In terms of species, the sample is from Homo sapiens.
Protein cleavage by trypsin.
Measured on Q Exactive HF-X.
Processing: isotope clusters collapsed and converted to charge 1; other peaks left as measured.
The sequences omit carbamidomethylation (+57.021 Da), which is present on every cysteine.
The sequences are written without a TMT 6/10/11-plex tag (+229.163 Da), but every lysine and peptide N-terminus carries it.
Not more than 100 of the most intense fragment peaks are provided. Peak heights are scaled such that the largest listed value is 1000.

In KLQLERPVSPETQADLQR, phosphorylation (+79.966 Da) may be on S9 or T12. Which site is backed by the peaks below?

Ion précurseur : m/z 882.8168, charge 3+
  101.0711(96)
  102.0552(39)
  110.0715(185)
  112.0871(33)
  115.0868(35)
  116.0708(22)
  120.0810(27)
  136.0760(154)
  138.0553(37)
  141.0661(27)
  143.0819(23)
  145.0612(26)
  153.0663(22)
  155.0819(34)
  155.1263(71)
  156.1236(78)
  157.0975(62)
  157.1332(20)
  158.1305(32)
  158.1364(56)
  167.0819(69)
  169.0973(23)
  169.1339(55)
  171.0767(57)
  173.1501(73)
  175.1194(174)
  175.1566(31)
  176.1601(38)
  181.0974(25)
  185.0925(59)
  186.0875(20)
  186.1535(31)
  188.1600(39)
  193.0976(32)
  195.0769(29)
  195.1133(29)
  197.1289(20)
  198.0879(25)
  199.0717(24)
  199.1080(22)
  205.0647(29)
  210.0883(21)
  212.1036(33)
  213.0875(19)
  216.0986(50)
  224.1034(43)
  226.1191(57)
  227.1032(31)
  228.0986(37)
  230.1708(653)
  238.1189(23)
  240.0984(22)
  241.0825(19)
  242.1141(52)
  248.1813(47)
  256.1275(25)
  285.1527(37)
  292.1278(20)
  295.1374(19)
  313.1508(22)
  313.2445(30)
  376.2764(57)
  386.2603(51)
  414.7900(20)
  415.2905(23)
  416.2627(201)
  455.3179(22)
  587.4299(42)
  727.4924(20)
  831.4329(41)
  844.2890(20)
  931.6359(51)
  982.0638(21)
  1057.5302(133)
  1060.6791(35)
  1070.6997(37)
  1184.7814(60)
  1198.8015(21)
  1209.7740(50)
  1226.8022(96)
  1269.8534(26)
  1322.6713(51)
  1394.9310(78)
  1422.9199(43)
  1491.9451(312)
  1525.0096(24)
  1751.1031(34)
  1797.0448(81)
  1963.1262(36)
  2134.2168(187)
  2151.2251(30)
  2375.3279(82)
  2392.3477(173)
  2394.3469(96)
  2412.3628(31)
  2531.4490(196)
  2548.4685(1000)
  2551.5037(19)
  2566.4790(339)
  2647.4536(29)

Judged by y7 at 831.4329 and y9 at 1057.5302, the fit is to S9 and not to T12. The site is S9: KLQLERPVS(ph)PETQADLQR.

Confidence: 99%
Ions assigned:
101.0711: Q immonium
102.0552: E immonium
112.0871: R-NH3 immonium
175.1194: y1
230.1708: whole tag
414.7900: b3²⁺
416.2627: y3
587.4299: b1
831.4329: y7
1057.5302: y9
1070.6997: b5
1198.8015: a6
1209.7740: b6-NH3
1226.8022: b6
1322.6713: y12-H3PO4
1394.9310: a8
1422.9199: b8
1491.9451: b9-H3PO4